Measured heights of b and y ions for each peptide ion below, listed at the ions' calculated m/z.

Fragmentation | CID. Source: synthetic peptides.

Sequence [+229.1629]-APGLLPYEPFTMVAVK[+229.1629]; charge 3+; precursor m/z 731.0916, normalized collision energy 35
301.207  6 b1
376.276  72 y1
475.344  100 y2
546.381  69 y3
561.333  13 y8²⁺
568.366  6 b4
645.450  41 y4
681.450  63 b5
707.386  4 y10²⁺
755.912  19 y11²⁺
776.490  11 y5
877.538  4 y6
941.566  7 b7
1070.608  46 b8
1121.659  9 y8
1314.729  2 b10

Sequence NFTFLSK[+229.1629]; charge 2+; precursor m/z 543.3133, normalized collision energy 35
262.119  27 b2
362.234  2 y4²⁺
363.166  15 b3
376.276  58 y1
412.758  7 y5²⁺
463.308  100 y2
486.292  9 y6²⁺
510.235  21 b4
576.392  67 y3
623.319  42 b5
710.351  23 b6
723.460  45 y4
824.508  43 y5

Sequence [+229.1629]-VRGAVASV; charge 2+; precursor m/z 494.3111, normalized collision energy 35
205.118  17 y2
276.155  3 y3
307.203  7 b4²⁺
356.737  29 b5²⁺
375.224  1 y4
392.256  63 b6²⁺
435.772  100 b7²⁺
446.261  59 y5
613.398  5 b4
712.467  14 b5
783.504  22 b6
870.536  5 b7

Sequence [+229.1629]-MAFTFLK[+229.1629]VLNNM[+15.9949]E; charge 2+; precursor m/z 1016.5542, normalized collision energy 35
361.211  7 b1
432.248  7 b2
523.182  13 y4
579.316  20 b3
636.266  7 y5
649.391  27 b7²⁺
680.364  13 b4
698.925  47 b8²⁺
735.334  13 y6
755.467  60 b9²⁺
800.934  13 y11²⁺
812.488  73 b10²⁺
827.432  27 b5
869.510  73 b11²⁺
940.516  27 b6
943.028  100 b12²⁺
1092.592  20 y7
1205.676  13 y8
1297.774  13 b7
1396.843  13 b8
1509.927  13 b9
1623.970  7 b10

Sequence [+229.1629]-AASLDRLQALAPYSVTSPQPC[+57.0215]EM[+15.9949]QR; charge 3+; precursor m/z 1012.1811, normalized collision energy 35
531.229  11 y8²⁺
542.819  11 b8²⁺
578.338  22 b9²⁺
634.880  44 b10²⁺
670.398  100 b11²⁺
687.387  33 b5
836.339  44 y6
848.377  22 y14²⁺
893.507  44 b15²⁺
944.031  22 b16²⁺
987.547  56 b17²⁺
1061.450  56 y8
1084.631  11 b8
1100.102  44 b19²⁺
1148.482  22 y9
1174.578  33 y20²⁺
1249.530  22 y10
1268.752  11 b10
1339.790  44 b11

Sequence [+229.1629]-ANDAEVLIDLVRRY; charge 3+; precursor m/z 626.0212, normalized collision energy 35
301.207  8 b1
338.182  8 y2
353.722  100 y5²⁺
411.235  21 y6²⁺
415.250  4 b2
467.777  8 y7²⁺
530.277  58 b3
573.853  46 y9²⁺
593.352  4 y4
601.314  17 b4
673.893  88 y11²⁺
706.436  8 y5
730.357  71 b5
731.407  25 y12²⁺
769.941  17 b12²⁺
788.428  12 y13²⁺
829.425  58 b6
942.509  21 b7
1170.620  33 b9

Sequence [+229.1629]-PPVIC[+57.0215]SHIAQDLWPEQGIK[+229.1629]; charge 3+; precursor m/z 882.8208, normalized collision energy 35
376.276  14 y1
450.771  4 y6²⁺
489.360  4 y2
510.779  14 b7²⁺
523.344  3 b3
543.811  5 y7²⁺
546.381  9 y3
567.321  13 b8²⁺
602.839  9 b9²⁺
636.428  4 b4
657.866  6 y9²⁺
666.868  18 b10²⁺
674.440  8 y4
724.382  87 b11²⁺
757.414  3 y11²⁺
780.924  93 b12²⁺
796.459  54 b5
803.482  6 y5
813.956  2 y12²⁺
900.535  100 y6
922.490  3 b14²⁺
926.002  8 y14²⁺
987.011  2 b15²⁺
1006.017  1 y15²⁺
1020.550  7 b7
1051.041  5 b16²⁺
1062.559  2 y16²⁺
1079.551  4 b17²⁺
1086.615  22 y7
1112.093  2 y17²⁺
1133.634  7 b8
1136.093  4 b18²⁺
1160.620  2 y18²⁺
1199.699  10 y8
1204.671  4 b9
1314.725  4 y9
1332.730  1 b10
1442.784  1 y10
1513.821  4 y11
1560.841  2 b12
1746.920  2 b13